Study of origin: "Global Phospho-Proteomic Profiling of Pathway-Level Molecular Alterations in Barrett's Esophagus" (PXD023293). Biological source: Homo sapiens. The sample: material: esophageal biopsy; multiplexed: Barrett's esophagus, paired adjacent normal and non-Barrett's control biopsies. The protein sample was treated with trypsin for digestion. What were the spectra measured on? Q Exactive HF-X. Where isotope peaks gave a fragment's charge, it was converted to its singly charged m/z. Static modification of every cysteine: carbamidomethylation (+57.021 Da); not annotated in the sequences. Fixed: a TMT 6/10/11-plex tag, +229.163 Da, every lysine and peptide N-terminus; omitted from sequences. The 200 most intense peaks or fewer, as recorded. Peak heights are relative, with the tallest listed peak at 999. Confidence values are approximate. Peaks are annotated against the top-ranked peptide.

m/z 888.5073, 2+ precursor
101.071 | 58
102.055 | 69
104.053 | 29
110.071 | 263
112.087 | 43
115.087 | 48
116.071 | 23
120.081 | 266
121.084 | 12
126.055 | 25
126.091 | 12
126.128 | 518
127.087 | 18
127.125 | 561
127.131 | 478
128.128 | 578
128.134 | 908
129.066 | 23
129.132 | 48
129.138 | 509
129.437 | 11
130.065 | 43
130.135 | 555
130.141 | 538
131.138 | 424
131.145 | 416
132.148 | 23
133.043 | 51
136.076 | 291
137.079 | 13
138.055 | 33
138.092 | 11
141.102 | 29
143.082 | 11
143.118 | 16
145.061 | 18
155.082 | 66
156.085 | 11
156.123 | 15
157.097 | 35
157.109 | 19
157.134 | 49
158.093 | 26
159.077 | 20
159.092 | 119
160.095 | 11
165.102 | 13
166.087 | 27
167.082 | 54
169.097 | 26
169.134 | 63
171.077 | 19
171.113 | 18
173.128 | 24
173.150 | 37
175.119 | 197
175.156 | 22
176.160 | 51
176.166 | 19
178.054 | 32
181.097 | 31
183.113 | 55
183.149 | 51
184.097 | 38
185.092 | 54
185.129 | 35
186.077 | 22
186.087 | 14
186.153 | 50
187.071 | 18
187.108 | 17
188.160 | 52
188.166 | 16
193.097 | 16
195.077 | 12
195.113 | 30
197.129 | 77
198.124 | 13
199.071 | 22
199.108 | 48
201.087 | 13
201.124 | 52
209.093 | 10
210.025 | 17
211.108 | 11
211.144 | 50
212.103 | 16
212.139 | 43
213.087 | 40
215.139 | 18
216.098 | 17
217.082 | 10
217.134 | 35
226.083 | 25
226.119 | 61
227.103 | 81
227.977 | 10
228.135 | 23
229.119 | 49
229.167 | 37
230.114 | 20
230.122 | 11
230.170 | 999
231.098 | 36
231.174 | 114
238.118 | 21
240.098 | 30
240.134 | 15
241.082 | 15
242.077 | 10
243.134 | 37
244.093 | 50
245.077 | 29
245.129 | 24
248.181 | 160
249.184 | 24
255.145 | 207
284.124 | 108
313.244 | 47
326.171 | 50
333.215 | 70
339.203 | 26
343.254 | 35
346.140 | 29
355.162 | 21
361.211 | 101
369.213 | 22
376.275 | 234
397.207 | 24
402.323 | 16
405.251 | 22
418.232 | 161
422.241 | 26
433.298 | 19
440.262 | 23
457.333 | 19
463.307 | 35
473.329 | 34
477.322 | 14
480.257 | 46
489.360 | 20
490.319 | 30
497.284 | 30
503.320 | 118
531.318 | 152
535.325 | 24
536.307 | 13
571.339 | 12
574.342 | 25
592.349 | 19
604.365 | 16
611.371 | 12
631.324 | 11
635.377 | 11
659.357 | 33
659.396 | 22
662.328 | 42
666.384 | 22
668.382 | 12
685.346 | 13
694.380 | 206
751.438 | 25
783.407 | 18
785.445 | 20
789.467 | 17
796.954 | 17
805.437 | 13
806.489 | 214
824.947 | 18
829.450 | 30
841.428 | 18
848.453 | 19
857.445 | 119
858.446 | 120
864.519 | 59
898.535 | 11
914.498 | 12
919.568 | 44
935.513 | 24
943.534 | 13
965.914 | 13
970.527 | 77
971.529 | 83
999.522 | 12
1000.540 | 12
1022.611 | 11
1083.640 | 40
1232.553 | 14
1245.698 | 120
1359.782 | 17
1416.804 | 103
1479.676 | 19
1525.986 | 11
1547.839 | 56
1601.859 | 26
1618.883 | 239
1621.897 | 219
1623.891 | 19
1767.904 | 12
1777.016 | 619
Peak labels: 104.053 = immonium M, 112.087 = immonium R-NH3, 126.128 = reporter ion, 127.125 = reporter ion, 127.131 = reporter ion, 128.128 = reporter ion, 128.134 = reporter ion, 129.132 = reporter ion, 129.138 = reporter ion, 130.135 = reporter ion, 130.141 = reporter ion, 131.138 = reporter ion, 131.145 = reporter ion, 132.148 = reporter ion iso1, 136.076 = immonium Y, 137.079 = immonium Y iso1, 157.109 = y(1)-H2O+, 158.093 = y(1)-NH3+, 175.119 = y(1)+, 226.119 = int. GPA, 230.170 = tag ion, 231.174 = tag ion iso1, 255.145 = y(2)-NH3+, 333.215 = a(1)+, 339.203 = int. LGPA, 361.211 = b(1)+, 418.232 = b(2)+, 440.262 = y(4)+, 480.257 = y(5)-NH3+, 497.284 = y(5)+, 503.320 = a(3)+, 531.318 = b(3)+, 535.325 = int. PVLGPA, 666.384 = a(4)+, 694.380 = b(4)+, 789.467 = y(8)-NH3+, 806.489 = y(8)+, 829.450 = a(5)+, 857.445 = b(5)+, 858.446 = b(5)+ iso1, 919.568 = y(9)+, 970.527 = b(6)+, 971.529 = b(6)+ iso1, 1245.698 = y(11)+
Top hit: MGIYYIPVLGPAPR, probability 0.99
Explained intensity: 60%
Cleavages seen: 9 of 13
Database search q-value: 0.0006
Organism: Homo sapiens
Stretches of unproven order: P7-L9, P11-P13